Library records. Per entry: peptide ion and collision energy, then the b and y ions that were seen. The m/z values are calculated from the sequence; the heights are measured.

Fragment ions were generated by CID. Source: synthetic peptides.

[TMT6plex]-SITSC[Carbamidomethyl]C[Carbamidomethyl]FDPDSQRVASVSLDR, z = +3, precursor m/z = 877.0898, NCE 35
430.286 ... 2 <b2>; 490.262 ... 1 <y4>; 531.334 ... 1 <b3>; 609.333 ... 31 <y11++>; 618.366 ... 1 <b4>;
676.362 ... 1 <y6>; 715.373 ... 100 <y13++>; 747.400 ... 2 <y7>; 778.397 ... 2 <b5>; 846.468 ... 8 <y8>;
938.427 ... 1 <b6>; 977.453 ... 1 <b15++>; 1049.968 ... 2 <y18++>; 1070.504 ... 2 <b17++>; 1085.496 ... 2 <b7>;
1100.491 ... 3 <y19++>; 1157.034 ... 3 <y20++>; 1200.523 ... 65 <b8>; 1228.075 ... 19 <b20++>; 1412.602 ... 9 <b10>

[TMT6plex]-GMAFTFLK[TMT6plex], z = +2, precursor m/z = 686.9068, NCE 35
287.192 ... 18 <b1>; 376.276 ... 42 <y1>; 418.232 ... 33 <b2>; 442.776 ... 2 <y5++>; 478.294 ... 3 <y6++>;
489.269 ... 77 <b3>; 636.338 ... 92 <b4>; 737.385 ... 86 <b5>; 884.454 ... 100 <b6>; 955.581 ... 46 <y6>;
997.538 ... 59 <b7>; 1086.622 ... 15 <y7>

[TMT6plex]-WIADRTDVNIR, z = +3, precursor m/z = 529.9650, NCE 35
175.119 ... 10 <y1>; 251.161 ... 2 <y4++>; 288.203 ... 3 <y2>; 402.246 ... 7 <y3>; 416.250 ... 19 <b1>;
436.253 ... 16 <b5++>; 437.249 ... 100 <y7++>; 486.777 ... 4 <b6++>; 494.762 ... 1 <y8++>; 501.314 ... 62 <y4>;
544.290 ... 59 <b7++>; 586.823 ... 9 <y10++>; 593.825 ... 7 <b8++>; 600.371 ... 12 <b3>; 616.341 ... 14 <y5>;
650.846 ... 42 <b9++>; 707.388 ... 33 <b10++>; 715.398 ... 82 <b4>; 717.389 ... 46 <y6>; 1300.685 ... 1 <b9>

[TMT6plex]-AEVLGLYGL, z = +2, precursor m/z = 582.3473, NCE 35
189.123 ... 4 <y2>; 352.187 ... 43 <y3>; 465.271 ... 2 <y4>; 522.292 ... 7 <y5>; 529.318 ... 6 <b3>;
635.376 ... 5 <y6>; 642.402 ... 10 <b4>; 699.424 ... 6 <b5>; 812.508 ... 100 <b6>; 975.571 ... 16 <b7>;
1032.593 ... 7 <b8>